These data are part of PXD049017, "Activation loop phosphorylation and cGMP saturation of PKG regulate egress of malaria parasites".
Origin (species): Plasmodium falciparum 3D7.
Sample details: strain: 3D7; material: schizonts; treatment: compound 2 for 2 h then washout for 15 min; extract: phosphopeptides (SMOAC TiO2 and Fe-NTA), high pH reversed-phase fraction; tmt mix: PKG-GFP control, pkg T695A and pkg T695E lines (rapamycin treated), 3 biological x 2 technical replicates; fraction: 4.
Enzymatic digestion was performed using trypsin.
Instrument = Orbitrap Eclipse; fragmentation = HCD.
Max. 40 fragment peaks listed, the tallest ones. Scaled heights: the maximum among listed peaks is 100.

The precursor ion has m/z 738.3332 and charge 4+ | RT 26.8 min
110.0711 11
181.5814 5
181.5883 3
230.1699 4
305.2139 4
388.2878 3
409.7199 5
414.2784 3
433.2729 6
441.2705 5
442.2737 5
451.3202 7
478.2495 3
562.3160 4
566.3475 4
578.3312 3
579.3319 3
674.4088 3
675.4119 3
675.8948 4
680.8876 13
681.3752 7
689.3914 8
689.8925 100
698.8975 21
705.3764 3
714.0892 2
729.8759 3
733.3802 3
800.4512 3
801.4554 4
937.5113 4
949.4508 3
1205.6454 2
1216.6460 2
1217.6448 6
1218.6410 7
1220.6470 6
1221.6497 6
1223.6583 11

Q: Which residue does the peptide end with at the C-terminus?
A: It is lysine (K).

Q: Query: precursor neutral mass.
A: Mass (neutral) 2949.304 Da, computed as (m/z − 1.00728) × 4.

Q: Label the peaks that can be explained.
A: 451.3202 (y1 +K[TMTpro]), 566.3475 (y2 +D), 681.3752 (y3 +D), 409.7199 (y4^2 +H), 478.2495 (y5^2 +H), 433.2729 (b1 +[TMTpro]-Q), 562.3160 (b2 +E), 733.3802 (b4 +GN), 949.4508 (b6 +TD), 110.0711 (immonium H), 305.2139 (intact tag)

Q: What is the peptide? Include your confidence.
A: [TMTpro]-QEGNTDEQEHIQS[Phospho]DHHDDK[TMTpro] - 95%

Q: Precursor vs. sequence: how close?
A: That is an error of +0.5 ppm, since the calculated m/z is 738.3329.

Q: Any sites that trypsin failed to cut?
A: Missed sites: 0.

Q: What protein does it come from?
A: RNA-binding protein, putative (PF3D7_0723900, Q8IBL4), residues 703 to 721.